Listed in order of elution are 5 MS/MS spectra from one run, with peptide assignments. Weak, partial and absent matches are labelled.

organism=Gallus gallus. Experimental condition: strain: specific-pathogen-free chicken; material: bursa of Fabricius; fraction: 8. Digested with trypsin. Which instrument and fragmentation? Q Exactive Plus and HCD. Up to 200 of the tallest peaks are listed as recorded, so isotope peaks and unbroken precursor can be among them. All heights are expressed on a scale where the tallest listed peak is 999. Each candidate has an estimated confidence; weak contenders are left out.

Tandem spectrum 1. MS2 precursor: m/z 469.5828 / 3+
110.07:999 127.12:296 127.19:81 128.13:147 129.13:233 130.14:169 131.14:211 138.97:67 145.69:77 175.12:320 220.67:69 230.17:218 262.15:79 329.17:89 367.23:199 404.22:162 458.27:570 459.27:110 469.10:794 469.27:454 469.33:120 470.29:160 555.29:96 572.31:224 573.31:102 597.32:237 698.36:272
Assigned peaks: 175.12 (y1), 262.15 (y2), 458.27 (y4), 572.31 (y5), 367.23 (b1), 597.32 (b3), 698.36 (b4), 555.29 (y5-NH3), 110.07 (imm. H), 230.17 (tag ion), 127.12 (reporter ion), 128.13 (reporter ion), 129.13 (reporter ion), 130.14 (reporter ion), 131.14 (reporter ion), 459.27 (y4 isotope), 573.31 (y5 isotope)
Matches:
- [+229.1629]-HTETHNPVSR, 0.98
Chemical formula: C56[13C]4H96N19[15N]O19; Precursor mass error: +0.0 ppm; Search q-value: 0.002

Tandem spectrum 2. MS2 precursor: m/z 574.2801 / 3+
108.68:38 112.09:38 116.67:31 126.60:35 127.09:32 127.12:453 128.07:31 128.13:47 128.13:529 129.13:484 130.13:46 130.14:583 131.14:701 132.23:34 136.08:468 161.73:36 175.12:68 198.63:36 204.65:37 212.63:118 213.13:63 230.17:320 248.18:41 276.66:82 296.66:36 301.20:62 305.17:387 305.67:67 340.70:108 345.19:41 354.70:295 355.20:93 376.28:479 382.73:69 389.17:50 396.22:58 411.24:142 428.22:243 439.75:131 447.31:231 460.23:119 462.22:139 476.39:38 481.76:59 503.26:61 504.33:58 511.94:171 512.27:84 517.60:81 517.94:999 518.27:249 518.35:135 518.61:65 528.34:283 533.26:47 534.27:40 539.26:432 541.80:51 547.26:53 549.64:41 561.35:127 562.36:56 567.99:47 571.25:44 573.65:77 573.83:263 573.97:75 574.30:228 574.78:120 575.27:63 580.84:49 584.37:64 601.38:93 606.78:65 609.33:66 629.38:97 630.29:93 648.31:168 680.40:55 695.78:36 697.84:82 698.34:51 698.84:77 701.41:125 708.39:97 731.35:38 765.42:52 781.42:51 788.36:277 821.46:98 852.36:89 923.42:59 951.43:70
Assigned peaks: no ion series assigned
Matches: no reliable match

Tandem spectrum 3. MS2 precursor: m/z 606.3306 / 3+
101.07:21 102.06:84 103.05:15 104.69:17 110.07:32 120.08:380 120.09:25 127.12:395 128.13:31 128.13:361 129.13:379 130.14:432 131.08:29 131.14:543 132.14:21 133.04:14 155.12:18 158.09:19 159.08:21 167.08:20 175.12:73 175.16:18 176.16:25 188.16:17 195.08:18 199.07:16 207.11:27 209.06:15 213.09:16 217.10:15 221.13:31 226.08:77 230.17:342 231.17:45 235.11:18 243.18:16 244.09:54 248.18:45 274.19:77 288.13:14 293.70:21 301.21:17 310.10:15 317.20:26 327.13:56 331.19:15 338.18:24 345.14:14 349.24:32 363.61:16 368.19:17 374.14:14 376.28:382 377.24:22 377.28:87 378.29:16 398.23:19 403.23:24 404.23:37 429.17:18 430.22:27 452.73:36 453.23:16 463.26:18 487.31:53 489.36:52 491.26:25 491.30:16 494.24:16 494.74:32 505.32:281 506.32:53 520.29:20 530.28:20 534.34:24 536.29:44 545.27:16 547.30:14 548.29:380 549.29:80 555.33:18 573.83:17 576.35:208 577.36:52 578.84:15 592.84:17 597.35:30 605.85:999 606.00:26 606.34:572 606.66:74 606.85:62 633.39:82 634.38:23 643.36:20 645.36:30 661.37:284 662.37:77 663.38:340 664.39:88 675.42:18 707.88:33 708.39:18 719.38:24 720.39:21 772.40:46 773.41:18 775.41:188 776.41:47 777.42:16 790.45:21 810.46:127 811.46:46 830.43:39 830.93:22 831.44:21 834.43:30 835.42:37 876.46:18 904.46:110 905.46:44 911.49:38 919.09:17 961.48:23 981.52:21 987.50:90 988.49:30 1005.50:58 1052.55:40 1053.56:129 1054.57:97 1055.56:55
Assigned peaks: 175.12 (y1), 274.19 (y2), 403.23 (y3), 243.18 (b2²⁺), 536.29 (b7²⁺), 592.84 (b8²⁺), 643.36 (b9²⁺), 707.88 (b10²⁺), 772.40 (b11²⁺), 158.09 (y1-NH3), 545.27 (y9-NH3²⁺), 597.35 (b3-NH3), 463.26 (b6-H2O²⁺), 1053.56 (b7-H2O), 606.34 (p³⁺), 101.07 (imm. Q), 102.06 (imm. E), 230.17 (tag ion), 127.12 (reporter ion), 128.13 (reporter ion), 128.13 (reporter ion), 129.13 (reporter ion), 130.14 (reporter ion), 131.14 (reporter ion), 132.14 (reporter ion isotope), 231.17 (tag ion isotope), 708.39 (b10²⁺ isotope), 1054.57 (b7-H2O isotope)
Matches:
- [+229.1629]-VREPMTQITEEVR, 0.35

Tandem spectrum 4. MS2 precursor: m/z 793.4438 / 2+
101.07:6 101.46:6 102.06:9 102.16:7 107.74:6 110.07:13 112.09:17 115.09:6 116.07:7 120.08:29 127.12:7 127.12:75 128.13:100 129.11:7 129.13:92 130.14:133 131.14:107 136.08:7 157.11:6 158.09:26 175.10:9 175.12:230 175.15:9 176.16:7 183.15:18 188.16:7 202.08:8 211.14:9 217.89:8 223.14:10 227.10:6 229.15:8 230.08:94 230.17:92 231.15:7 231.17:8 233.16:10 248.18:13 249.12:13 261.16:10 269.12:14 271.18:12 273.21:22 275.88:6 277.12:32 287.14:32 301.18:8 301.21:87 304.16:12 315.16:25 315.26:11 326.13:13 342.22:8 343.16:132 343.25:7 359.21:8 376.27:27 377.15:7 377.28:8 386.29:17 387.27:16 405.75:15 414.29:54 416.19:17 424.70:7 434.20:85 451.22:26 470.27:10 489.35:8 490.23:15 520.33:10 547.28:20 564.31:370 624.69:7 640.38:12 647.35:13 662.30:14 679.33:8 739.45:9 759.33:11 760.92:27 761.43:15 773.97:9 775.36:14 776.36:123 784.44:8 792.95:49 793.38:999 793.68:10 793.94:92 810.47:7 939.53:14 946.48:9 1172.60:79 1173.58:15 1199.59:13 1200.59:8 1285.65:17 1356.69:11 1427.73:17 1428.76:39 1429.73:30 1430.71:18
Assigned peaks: 175.12 (y1), 387.27 (y3), 647.35 (y5), 1172.60 (y10), 301.21 (b1), 414.29 (b2), 640.38 (b4), 739.45 (b5), 939.53 (b7), 157.11 (y1-H2O), 158.09 (y1-NH3), 271.18 (y2-NH3), 273.21 (a1), 386.29 (a2), 784.44 (p-H2O²⁺), 102.06 (imm. E), 112.09 (imm. R-NH3), 129.11 (imm. R), 230.17 (tag ion), 127.12 (reporter ion), 128.13 (reporter ion), 129.13 (reporter ion), 130.14 (reporter ion), 131.14 (reporter ion), 231.17 (tag ion isotope)
Matches:
- [+229.1629]-ALPEVAEMEVLR, 0.75

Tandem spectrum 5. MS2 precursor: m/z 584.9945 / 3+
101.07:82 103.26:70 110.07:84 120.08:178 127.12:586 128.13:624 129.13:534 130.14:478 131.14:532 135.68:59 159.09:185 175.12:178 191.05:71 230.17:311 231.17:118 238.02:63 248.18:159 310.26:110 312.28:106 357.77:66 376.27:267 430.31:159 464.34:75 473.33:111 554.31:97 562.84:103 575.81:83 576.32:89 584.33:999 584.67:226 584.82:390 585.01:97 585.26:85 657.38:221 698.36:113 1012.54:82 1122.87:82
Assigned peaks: no ion series assigned
Matches: no confident match